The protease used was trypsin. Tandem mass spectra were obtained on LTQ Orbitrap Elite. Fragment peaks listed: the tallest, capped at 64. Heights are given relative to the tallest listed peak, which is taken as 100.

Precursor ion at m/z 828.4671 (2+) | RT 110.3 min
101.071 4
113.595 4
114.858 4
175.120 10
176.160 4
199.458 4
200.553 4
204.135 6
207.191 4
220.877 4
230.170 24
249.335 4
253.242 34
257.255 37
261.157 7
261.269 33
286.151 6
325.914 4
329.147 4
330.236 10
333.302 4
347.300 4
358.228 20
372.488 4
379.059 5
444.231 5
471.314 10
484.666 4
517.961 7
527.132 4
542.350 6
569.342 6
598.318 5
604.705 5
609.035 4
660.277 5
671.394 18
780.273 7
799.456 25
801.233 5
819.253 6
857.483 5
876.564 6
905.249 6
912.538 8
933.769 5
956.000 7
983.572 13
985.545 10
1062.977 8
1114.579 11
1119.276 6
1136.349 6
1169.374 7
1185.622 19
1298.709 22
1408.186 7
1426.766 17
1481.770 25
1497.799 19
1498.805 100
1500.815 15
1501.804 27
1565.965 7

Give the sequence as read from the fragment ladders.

The precursor ion (m/z 828.4671, charge 2+) has a neutral mass of 1654.920 Da.

y ladder, read from the C-terminal end, beginning with water plus a proton (19.018):
y1 175.120: +156.102 = R
y 857.483: +682.363 = a stretch of undetermined residues
y 985.545: +128.062 = Q
y 1114.579: +129.034 = E
y 1185.622: +71.043 = A
y 1298.709: +113.087 = L/I
Last y ion to MH+: 357.22 = Q with the terminal +229.16

b ions, from the N-terminus, starting at a proton (1.007):
b1 358.228: +357.221 = Q with the terminal +229.16
b2 471.314: +113.086 = L/I
b3 542.350: +71.036 = A
b4 671.394: +129.044 = E
b5 799.456: +128.062 = Q
b6 912.538: +113.082 = L/I
b7 983.572: +71.034 = A

The complement of y 175.120 lies 498.24 from b 983.572: a stretch of undetermined residues

Partial sequence: [TMT6plex]-QLAEQLA[gap 498.24]R. L = Leu or Ile.

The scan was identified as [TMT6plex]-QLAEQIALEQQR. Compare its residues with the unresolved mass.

- LEQQ: calculated 498.244, observed 498.24
Its calculated mass is 1654.921 Da, and the precursor gives 1654.920.

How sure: firm
Annotation: imm Q = 101.07, y(1) = 175.12, cleaved tag = 230.17, y(2)-NH3 = 286.15, AEQ internal = 329.15, a(1) = 330.24, b(1) = 358.23, b(2) = 471.31, b(3) = 542.35, b(4) = 671.39, b(5) = 799.46, y(7) = 857.48, b(6) = 912.54, b(7) = 983.57, y(8) = 985.55, y(9) = 1114.58, y(10) = 1185.62, y(11) = 1298.71